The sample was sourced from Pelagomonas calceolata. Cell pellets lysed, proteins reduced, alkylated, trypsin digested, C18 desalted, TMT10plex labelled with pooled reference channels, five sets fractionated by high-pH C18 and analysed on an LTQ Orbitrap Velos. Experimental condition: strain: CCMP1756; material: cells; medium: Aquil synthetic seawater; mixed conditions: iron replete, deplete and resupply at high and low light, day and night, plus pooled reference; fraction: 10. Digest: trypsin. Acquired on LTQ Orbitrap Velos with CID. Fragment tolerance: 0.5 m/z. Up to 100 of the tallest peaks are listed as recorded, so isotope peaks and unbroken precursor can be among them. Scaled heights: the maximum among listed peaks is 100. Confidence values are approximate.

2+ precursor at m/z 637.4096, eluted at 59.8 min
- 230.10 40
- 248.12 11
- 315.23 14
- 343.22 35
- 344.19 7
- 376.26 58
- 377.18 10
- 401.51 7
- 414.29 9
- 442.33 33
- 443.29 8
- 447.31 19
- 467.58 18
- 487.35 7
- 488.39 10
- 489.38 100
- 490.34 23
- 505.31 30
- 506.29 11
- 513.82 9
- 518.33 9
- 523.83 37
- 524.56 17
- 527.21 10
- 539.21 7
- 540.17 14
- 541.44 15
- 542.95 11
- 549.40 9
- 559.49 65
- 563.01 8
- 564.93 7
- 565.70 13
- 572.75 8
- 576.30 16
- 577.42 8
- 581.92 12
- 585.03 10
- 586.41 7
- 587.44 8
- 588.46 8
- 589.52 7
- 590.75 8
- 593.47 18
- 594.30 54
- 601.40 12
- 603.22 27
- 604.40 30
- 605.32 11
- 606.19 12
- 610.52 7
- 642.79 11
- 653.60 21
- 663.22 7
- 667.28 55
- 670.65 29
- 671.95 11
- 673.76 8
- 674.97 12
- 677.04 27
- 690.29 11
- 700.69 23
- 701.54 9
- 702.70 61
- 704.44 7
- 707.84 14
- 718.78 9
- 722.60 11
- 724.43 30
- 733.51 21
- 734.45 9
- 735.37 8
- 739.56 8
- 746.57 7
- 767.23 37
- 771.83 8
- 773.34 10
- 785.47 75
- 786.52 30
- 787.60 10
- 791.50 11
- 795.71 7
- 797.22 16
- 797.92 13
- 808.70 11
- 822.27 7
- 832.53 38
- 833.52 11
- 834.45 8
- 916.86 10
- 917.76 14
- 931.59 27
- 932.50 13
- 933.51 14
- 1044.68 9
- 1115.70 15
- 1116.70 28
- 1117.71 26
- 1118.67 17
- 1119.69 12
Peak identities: y1 at 376.26 | y2 at 489.38 | y3 at 604.40 | y4 at 733.51 | y5 at 832.53 | y6 at 931.59 | b1 at 343.22 | b2 at 442.33 | b3 at 541.44 | b5 at 785.47 | y3-H2O at 586.41 | a1 at 315.23 | a2 at 414.29 | y1 isotope at 377.18 | b2 isotope at 443.29 | y2 isotope at 490.34 | y3 isotope at 605.32 | y4 isotope at 734.45 | b5 isotope at 786.52 | y5 isotope at 833.52 | y6 isotope at 932.50
What it could be:
1. [+229.1629]-LVVEDLK[+229.1629]: almost certain, 99%
Molecular formula: C53[13C]8H106N10[15N]2O16 | Monoisotopic mass: 1272.8059 Da | Matched intensity: 31% | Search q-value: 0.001 | Residues whose order the peaks leave open: none